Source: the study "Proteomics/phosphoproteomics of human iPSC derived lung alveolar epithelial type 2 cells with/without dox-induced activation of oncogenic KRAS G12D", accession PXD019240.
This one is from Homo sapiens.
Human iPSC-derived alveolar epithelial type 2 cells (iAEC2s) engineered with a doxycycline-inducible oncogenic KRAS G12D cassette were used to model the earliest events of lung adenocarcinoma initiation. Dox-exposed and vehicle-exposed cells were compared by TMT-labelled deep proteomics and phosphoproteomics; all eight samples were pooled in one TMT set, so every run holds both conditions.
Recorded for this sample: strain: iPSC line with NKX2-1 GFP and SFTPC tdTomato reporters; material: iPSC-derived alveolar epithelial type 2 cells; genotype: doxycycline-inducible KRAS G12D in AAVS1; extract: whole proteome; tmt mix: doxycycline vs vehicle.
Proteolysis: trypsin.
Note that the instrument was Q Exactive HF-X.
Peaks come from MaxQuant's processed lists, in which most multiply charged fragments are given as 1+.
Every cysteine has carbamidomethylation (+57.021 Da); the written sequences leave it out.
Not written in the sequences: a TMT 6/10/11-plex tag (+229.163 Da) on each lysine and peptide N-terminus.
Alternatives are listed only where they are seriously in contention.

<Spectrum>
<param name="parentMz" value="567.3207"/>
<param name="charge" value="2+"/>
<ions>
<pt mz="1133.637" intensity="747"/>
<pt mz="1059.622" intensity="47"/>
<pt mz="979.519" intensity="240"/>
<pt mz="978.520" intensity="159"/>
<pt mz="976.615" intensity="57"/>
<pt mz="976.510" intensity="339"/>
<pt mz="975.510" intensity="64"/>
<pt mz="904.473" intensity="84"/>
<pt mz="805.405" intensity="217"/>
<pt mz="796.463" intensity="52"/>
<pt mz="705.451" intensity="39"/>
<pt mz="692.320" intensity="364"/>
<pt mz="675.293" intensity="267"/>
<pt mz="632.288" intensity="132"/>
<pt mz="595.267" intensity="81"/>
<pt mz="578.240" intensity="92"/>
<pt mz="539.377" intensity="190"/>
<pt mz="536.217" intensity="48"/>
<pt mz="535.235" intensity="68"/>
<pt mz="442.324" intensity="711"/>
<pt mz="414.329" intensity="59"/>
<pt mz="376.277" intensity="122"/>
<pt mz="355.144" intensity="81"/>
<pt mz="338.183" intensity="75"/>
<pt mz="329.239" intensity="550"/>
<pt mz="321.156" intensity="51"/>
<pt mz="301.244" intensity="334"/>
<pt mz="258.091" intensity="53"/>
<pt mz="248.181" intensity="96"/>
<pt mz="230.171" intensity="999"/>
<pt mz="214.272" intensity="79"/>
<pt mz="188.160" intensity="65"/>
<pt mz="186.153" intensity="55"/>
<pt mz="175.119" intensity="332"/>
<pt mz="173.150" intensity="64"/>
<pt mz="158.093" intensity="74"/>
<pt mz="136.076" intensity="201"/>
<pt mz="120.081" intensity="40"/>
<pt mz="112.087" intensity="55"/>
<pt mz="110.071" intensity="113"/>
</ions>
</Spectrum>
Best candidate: VLPPCYR (confidence 95%)
Bonds covered: 5 of 6
Taxon: Homo sapiens
Order not fixed by the main ion series: P4-C5
Assignments:
  112.087 R-NH3 immonium
  136.076 Y immonium
  158.093 y1-NH3
  175.119 y1
  230.171 whole tag
  258.091 internal-PC
  301.244 a1
  321.156 y2-NH3
  329.239 b1
  338.183 y2
  355.144 internal-PPC
  414.329 a2
  442.324 b2
  539.377 b3
  578.240 y4-NH3
  595.267 y4
  675.293 y5-NH3
  692.320 y5
  796.463 b5
  805.405 y6
  1133.637 p